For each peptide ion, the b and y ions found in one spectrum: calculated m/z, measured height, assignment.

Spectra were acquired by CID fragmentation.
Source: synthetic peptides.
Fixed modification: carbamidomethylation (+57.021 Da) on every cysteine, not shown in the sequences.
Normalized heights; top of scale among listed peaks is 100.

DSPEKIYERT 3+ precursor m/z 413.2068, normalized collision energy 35
120.066 / 1 "y1",
203.066 / 15 "b2",
203.108 / 15 "y3(2+)",
276.167 / 2 "y2",
279.132 / 1 "b5(2+)",
284.640 / 24 "y4(2+)",
300.119 / 1 "b3",
335.674 / 1 "b6(2+)",
341.182 / 2 "y5(2+)",
405.209 / 18 "y3",
405.229 / 18 "y6(2+)",
429.162 / 1 "b4",
469.751 / 7 "y7(2+)",
481.727 / 1 "b8(2+)",
518.277 / 100 "y8(2+)",
557.257 / 1 "b5",
559.777 / 1 "b9(2+)",
561.793 / 1 "y9(2+)",
568.273 / 19 "y4",
670.341 / 1 "b6",
681.357 / 1 "y5",
809.452 / 1 "y6",
833.404 / 1 "b7"

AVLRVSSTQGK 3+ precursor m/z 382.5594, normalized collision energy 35
147.113 / 1 "y1",
171.113 / 8 "b2",
204.134 / 1 "y2",
217.124 / 1 "y4(2+)",
220.653 / 1 "b4(2+)",
260.640 / 1 "y5(2+)",
270.187 / 1 "b5(2+)",
284.197 / 1 "b3",
304.156 / 1 "y6(2+)",
313.703 / 1 "b6(2+)",
332.193 / 1 "y3",
353.690 / 1 "y7(2+)",
357.219 / 1 "b7(2+)",
407.743 / 1 "b8(2+)",
431.741 / 2 "y8(2+)",
433.241 / 1 "y4",
440.298 / 1 "b4",
488.283 / 100 "y9(2+)",
520.273 / 2 "y5",
537.817 / 3 "y10(2+)",
539.366 / 1 "b5",
607.305 / 1 "y6",
626.398 / 1 "b6",
706.373 / 1 "y7",
713.430 / 1 "b7"

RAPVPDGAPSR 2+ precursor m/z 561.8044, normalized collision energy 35
175.119 / 2 "y1",
228.146 / 2 "b2",
244.135 / 1 "y5(2+)",
261.163 / 1 "b5(2+)",
262.151 / 1 "y2",
318.677 / 1 "b6(2+)",
325.198 / 1 "b3",
347.188 / 1 "b7(2+)",
350.175 / 1 "y7(2+)",
359.204 / 3 "y3",
382.706 / 1 "b8(2+)",
399.709 / 1 "y8(2+)",
424.267 / 6 "b4",
430.241 / 1 "y4",
431.233 / 1 "b9(2+)",
448.235 / 1 "y9(2+)",
483.754 / 1 "y10(2+)",
487.262 / 100 "y5",
521.319 / 2 "b5",
602.289 / 1 "y6",
636.346 / 90 "b6",
693.368 / 2 "b7",
699.342 / 8 "y7",
764.405 / 14 "b8",
798.410 / 1 "y8",
861.458 / 1 "b9",
895.463 / 13 "y9",
948.490 / 4 "b10",
966.500 / 10 "y10"

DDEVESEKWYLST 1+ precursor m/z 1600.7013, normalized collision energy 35
459.172 / 1 "b4",
483.245 / 1 "y4",
588.215 / 6 "b5",
669.324 / 2 "y5",
675.247 / 6 "b6",
797.419 / 19 "y6",
804.289 / 19 "b7",
926.462 / 6 "y7",
932.384 / 9 "b8",
1013.494 / 16 "y8",
1118.464 / 100 "b9",
1142.536 / 8 "y9",
1241.605 / 9 "y10",
1281.527 / 79 "b10",
1370.647 / 25 "y11",
1394.611 / 92 "b11",
1481.643 / 52 "b12",
1485.674 / 27 "y12"

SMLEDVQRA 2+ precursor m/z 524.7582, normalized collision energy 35
219.080 / 8 "b2",
237.145 / 1 "y4(2+)",
246.156 / 6 "y2",
332.164 / 6 "b3",
359.180 / 1 "y6(2+)",
374.215 / 10 "y3",
415.722 / 5 "y7(2+)",
461.206 / 8 "b4",
473.283 / 7 "y4",
480.234 / 100 "b8(2+)",
576.233 / 3 "b5",
588.310 / 13 "y5",
675.302 / 7 "b6",
717.353 / 13 "y6",
803.360 / 5 "b7",
830.437 / 38 "y7",
959.461 / 2 "b8"

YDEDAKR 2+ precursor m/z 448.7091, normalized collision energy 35
175.119 / 23 "y1",
245.143 / 7 "y4(2+)",
279.098 / 43 "b2",
303.214 / 9 "y2",
309.664 / 32 "y5(2+)",
361.653 / 8 "b6(2+)",
367.177 / 53 "y6(2+)",
374.251 / 43 "y3",
408.140 / 28 "b3",
489.278 / 37 "y4",
523.167 / 17 "b4",
594.204 / 10 "b5",
618.321 / 100 "y5",
722.299 / 8 "b6",
733.348 / 44 "y6"

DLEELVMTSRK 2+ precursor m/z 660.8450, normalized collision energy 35
229.118 / 10 "b2",
303.214 / 21 "y2",
311.671 / 1 "y5(2+)",
358.161 / 13 "b3",
361.205 / 1 "y6(2+)",
390.246 / 11 "y3",
417.747 / 4 "y7(2+)",
482.268 / 11 "y8(2+)",
487.203 / 29 "b4",
491.294 / 38 "y4",
546.790 / 32 "y9(2+)",
600.288 / 30 "b5",
603.332 / 58 "y10(2+)",
622.334 / 100 "y5",
699.356 / 17 "b6",
721.403 / 89 "y6",
830.396 / 5 "b7",
834.487 / 43 "y7",
931.444 / 3 "b8",
963.529 / 28 "y8",
1018.476 / 1 "b9",
1092.572 / 12 "y9",
1174.577 / 9 "b10"